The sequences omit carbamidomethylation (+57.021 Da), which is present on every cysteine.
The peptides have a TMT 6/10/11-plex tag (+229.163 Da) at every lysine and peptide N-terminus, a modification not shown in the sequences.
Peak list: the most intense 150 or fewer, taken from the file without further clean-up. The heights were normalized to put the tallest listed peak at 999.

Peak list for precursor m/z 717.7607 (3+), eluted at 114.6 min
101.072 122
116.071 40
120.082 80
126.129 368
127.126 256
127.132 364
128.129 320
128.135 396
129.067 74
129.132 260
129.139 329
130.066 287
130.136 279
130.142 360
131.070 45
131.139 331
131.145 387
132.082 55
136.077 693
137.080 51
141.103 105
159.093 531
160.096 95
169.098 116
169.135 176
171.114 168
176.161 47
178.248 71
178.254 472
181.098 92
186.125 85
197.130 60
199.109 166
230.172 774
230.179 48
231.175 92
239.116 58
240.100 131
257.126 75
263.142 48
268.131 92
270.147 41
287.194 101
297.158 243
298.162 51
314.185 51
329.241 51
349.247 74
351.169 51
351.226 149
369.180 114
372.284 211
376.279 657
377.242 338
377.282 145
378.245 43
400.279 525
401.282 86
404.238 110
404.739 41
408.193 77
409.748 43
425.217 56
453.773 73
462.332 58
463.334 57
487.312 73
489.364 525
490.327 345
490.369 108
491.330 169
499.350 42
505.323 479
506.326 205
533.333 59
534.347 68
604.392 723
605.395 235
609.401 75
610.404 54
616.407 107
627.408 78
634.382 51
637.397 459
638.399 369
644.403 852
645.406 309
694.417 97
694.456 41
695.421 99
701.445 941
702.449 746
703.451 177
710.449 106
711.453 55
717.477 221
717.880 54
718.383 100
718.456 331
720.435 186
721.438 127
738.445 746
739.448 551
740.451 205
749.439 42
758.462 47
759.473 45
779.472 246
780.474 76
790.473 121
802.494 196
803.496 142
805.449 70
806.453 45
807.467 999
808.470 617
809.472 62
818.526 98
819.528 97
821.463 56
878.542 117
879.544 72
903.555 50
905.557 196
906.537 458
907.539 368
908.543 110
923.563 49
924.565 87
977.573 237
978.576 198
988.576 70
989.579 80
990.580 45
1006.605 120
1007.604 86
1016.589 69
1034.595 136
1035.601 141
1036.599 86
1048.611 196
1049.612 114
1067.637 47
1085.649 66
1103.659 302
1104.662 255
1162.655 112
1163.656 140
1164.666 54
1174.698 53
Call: GIPFYVAAPTSTIDLK - 99%
Mods: only the fixed ones | Elemental formula: C96[13C]8H165N19[15N]2O27 | Calculated mass: 2150.2393 Da | Matched intensity: 52% | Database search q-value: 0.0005 | Source protein: Methylthioribose-1-phosphate isomerase (mtnA, B8FRM1) | Residues: 260-275 | Taxon: Desulfitobacterium hafniense | Measured neutral mass: 2150.260 Da | Peptide ends: one end was not made by the enzyme
What each peak is:
120.082	imm F
126.129	reporter ion
127.126	reporter ion
127.132	reporter ion
128.129	reporter ion
128.135	reporter ion
129.132	reporter ion
129.139	reporter ion
130.136	reporter ion
130.142	reporter ion
131.139	reporter ion
131.145	reporter ion
136.077	imm Y
137.080	imm Y iso1
230.172	intact tag
231.175	intact tag iso1
270.147	internal APT
287.194	b1+
372.284	a2+
376.279	y1+
377.282	y1+ iso1
400.279	b2+
401.282	b2+ iso1
408.193	internal PFY
489.364	y2+
490.369	y2+ iso1
604.392	y3+
605.395	y3+ iso1
616.407	a4+
644.403	b4+
645.406	b4+ iso1
779.472	a5+
780.474	a5+ iso1
807.467	b5+
808.470	b5+ iso1
809.472	b5+ iso2
818.526	y5+
819.528	y5+ iso1
878.542	a6+
879.544	a6+ iso1
905.557	y6+
906.537	b6+
907.539	b6+ iso1
908.543	b6+ iso2
977.573	b7+
978.576	b7+ iso1
989.579	y7-NH3+
990.580	y7-NH3+ iso1
1006.605	y7+
1007.604	y7+ iso1
1048.611	b8+
1049.612	b8+ iso1
1085.649	y8-H2O+
1103.659	y8+
1104.662	y8+ iso1
1174.698	y9+

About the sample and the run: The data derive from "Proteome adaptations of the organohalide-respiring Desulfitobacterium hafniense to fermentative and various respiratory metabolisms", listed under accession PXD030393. Source organism: Desulfitobacterium hafniense DCB-2. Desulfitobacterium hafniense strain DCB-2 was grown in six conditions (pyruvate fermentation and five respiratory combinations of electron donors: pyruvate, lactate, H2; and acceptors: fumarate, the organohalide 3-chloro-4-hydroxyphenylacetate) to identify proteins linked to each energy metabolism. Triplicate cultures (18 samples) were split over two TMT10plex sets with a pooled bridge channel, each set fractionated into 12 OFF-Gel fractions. Recorded for this sample: strain: DCB-2; material: cells; extract: OFF-Gel peptide fraction; fraction: 07. Protease used: trypsin. Which instrument and fragmentation? Orbitrap Fusion Lumos and HCD.